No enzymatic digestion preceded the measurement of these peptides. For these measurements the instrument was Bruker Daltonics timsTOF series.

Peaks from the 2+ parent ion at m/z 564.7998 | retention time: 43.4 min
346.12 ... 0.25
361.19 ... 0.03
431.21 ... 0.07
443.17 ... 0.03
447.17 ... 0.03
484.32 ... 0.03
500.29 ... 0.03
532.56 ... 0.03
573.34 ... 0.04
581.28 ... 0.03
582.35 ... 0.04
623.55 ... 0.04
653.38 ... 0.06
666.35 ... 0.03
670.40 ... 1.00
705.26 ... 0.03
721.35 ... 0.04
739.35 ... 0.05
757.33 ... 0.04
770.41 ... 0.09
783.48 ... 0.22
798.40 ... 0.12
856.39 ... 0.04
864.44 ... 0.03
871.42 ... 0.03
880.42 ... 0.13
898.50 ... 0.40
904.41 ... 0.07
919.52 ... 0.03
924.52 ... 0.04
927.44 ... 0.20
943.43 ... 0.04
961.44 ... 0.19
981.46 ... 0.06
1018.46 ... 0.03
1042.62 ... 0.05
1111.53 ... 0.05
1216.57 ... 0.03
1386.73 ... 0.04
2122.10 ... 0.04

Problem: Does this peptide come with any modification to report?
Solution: The answer is no.

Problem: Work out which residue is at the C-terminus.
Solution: W (tryptophan).

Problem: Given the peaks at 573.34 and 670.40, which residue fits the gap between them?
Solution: Observed 97.06, residue mass 97.05, matched to proline (P).

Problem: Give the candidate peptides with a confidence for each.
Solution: TEDIPLVRW - 0.99

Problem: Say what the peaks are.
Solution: {"346.12": "b_3", "361.19": "y_2", "573.34": "y_4", "653.38": "y_5-NH3", "670.40": "y_5", "783.48": "y_6", "898.50": "y_7", "924.52": "b_8"}